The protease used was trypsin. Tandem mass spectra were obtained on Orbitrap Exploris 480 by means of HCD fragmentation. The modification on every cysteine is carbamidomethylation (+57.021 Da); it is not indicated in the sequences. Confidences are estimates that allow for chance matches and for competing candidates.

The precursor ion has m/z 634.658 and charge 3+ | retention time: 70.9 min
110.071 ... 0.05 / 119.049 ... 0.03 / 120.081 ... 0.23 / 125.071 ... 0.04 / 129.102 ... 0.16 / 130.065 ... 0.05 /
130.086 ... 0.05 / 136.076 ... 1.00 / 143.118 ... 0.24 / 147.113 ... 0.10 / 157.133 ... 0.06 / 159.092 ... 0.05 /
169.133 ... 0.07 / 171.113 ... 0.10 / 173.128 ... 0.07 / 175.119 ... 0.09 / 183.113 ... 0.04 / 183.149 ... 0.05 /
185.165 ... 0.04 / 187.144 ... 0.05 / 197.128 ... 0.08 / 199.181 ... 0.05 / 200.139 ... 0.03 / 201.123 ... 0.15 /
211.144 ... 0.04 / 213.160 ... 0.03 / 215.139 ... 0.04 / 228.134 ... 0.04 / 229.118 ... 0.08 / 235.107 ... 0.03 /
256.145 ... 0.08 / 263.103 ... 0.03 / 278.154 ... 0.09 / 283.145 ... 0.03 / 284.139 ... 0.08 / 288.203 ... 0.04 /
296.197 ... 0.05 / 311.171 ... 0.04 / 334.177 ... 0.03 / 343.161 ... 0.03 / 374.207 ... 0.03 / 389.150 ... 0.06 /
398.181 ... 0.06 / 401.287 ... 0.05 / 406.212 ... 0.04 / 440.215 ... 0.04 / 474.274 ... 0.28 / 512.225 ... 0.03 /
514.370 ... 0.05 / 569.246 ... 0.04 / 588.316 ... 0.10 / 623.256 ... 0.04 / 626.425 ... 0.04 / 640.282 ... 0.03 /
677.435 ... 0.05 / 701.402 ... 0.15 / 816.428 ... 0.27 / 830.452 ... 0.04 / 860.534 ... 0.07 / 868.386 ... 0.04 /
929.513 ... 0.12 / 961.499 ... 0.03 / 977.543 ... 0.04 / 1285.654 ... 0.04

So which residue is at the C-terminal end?
That is lysine (K).

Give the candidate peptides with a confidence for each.
GLYPWNNGAIDLNPVMK
Conf.: almost certain
Next best: -

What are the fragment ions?
129.102: y1-H2O+ | 130.086: y1-NH3+ | 136.076: immonium Y | 143.118: a2+ | 147.113: y1+ | 159.092: immonium W | 169.133: int. PV-CO | 171.113: b2+ | 197.128: int. PV | 200.139: int. LN-CO | 201.123: int. ID-CO | 228.134: int. LN | 229.118: int. ID | 256.145: int. PW-CO | 278.154: y2+ | 284.139: int. PW | 311.171: int. NPV | 334.177: b3+ | 343.161: int. DLN | 374.207: int. LYP | 398.181: int. PWN | 440.215: int. DLNP | 474.274: y4+ | 512.225: int. PWNN | 569.246: int. PWNNG | 588.316: y5+ | 640.282: int. PWNNGA | 701.402: y6+ | 816.428: y7+ | 929.513: y8+ | 1285.654: y12+